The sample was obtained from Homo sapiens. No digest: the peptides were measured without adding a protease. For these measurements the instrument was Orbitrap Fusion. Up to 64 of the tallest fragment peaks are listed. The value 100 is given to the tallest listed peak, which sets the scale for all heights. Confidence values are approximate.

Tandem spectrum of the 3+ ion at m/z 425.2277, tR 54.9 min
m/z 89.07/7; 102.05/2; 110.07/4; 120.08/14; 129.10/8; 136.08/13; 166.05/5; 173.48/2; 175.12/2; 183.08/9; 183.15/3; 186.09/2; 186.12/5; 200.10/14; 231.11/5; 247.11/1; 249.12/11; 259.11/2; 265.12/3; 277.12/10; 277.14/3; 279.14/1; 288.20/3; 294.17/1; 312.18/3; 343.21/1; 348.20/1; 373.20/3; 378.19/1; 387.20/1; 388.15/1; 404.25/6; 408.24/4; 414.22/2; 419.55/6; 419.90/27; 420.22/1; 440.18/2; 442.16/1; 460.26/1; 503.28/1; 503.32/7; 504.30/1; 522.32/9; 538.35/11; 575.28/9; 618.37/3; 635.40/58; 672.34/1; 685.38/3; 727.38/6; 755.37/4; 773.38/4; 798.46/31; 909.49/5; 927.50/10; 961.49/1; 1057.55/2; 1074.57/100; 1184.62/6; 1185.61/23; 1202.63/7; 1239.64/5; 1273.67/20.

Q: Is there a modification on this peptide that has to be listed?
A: No modifications to list.

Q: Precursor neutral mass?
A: 1272.661 Da, calculated as (m/z − 1.00728) × 3.

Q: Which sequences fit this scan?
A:
1. AQFEYPIHRL (confident)

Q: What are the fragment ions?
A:
102.05 immonium E
110.07 immonium H
120.08 immonium F
136.08 immonium Y
183.08 b2-17
200.10 b2
249.12 FE-28 internal
259.11 FE-18 internal
277.12 FE internal
288.20 y2
294.17 HR internal
348.20 PIH internal
408.24 y3-17
419.55 precursor-17^3+
440.18 FEY internal
504.30 PIHR internal
538.35 y4
618.37 y5-17
635.40 y5
798.46 y6
909.49 y7-18
927.50 y7
1057.55 y8-17
1074.57 y8
1184.62 y9-18
1185.61 y9-17
1202.63 y9
1273.67 precursor

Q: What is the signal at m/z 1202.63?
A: Assignment for m/z 1202.63: y9, i.e. the last 9 residues (QFEYPIHRL), charge 1+.

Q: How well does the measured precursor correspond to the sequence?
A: The calculated m/z is 425.2278, so the error is -0.2 ppm.